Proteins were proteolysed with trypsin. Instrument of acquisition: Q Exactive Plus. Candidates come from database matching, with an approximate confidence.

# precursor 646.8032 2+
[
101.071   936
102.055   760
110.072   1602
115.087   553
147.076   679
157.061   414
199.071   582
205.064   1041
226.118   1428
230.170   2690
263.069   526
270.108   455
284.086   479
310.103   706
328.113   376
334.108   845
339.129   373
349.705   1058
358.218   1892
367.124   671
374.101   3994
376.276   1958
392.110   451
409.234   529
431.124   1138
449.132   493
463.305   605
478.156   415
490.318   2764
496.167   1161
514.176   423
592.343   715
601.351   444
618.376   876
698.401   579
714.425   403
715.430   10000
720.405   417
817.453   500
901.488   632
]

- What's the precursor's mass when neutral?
  1291.592 Da; that is (m/z − 1.00728) times 2.

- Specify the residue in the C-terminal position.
  Residue: lysine (K).

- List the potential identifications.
  #1 EDM[+15.9949]GEPQNK[+229.1629], firm

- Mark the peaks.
  101.07 is immonium Q; 102.06 is a1; 205.06 is internal-M[+15.9949]G; 226.12 is internal-PQ; 230.17 is intact tag; 263.07 is internal-DM[+15.9949]; 328.11 is b3-CH4SO; 334.11 is internal-M[+15.9949]GE; 349.71 is y4-NH3²⁺; 358.22 is y4²⁺; 374.10 is b3-H2O; 376.28 is y1; 392.11 is b3; 431.12 is b4-H2O; 449.13 is b4; 490.32 is y2; 514.18 is b5-CH4SO; 601.35 is y3-NH3; 618.38 is y3; 698.40 is y4-NH3; 715.43 is y4; 901.49 is y6

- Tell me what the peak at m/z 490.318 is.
  m/z 490.318 is assigned as y2, that is, the last 2 residues (NK), charge 1+.